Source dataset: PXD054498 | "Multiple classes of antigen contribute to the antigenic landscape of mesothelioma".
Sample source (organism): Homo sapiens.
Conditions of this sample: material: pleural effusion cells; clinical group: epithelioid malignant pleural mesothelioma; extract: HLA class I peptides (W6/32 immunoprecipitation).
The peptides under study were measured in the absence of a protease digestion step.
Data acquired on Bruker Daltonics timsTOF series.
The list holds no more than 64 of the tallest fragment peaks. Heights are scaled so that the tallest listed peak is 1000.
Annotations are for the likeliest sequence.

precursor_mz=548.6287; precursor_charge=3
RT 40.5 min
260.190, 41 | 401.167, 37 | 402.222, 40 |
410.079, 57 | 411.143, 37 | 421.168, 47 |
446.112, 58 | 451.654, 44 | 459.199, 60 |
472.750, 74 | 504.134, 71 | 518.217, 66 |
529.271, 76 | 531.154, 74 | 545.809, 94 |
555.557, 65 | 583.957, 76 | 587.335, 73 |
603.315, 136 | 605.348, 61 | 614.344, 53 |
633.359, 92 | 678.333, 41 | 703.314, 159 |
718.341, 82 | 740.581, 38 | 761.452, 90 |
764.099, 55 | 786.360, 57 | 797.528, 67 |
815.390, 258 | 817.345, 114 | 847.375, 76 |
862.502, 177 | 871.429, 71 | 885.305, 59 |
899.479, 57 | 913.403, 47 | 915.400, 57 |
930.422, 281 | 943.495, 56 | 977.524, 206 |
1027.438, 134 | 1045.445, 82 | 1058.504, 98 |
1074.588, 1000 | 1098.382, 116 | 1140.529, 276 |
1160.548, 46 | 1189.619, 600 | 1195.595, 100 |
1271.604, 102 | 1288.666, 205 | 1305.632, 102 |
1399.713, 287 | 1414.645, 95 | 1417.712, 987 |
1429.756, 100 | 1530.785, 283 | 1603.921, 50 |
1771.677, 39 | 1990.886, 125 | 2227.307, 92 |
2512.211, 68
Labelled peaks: y2 +KL 260.190 | y5 +EML 633.359 | y6 +K 761.452 | y7 +T 862.502 | y8 +D 977.524 | y9 +P 1074.588 | y10 +D 1189.619 | y11 +V 1288.666 | y12 +E 1417.712 | y13 +I 1530.785 | b11 1271.604 | y9-17^2+ 529.271 | y12-18 1399.713
Best hit: IIEVDPDTKEMLKL
Assignment confidence: confident
Modifications: none
Molecular formula: C73H126N16O24S
Calculated monoisotopic mass: 1642.8852 Da
Backbone bonds with an ion: 11 of 13
Neutral mass: 1642.864 Da
Order taken from the database: E10-M11, K13-L14